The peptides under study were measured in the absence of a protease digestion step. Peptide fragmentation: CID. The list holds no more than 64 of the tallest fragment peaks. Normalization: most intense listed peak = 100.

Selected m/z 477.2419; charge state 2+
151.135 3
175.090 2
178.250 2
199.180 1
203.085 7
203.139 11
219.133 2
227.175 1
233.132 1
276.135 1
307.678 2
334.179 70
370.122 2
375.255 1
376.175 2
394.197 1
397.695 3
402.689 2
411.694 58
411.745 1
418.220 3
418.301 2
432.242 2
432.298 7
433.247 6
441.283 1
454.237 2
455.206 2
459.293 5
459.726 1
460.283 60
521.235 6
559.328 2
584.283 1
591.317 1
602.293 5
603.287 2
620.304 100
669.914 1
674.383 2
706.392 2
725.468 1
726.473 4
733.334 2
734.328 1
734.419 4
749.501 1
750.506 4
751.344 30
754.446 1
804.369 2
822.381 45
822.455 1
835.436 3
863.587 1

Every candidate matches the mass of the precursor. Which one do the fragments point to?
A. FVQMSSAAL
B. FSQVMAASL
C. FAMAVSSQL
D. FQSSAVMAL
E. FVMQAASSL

D.

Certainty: 0.98
Peak labels:
* 620.304 = b6
* 334.179 = y3
* 822.381 = b8
* 751.344 = b7
* 203.139 = y2
* 203.085 = internal MA
* 433.247 = y4
* 521.235 = b5
* 602.293 = b6-18
* 175.090 = internal MA-28
* 733.334 = b7-18
* 804.369 = b8-18
* 276.135 = b2
* 591.317 = y6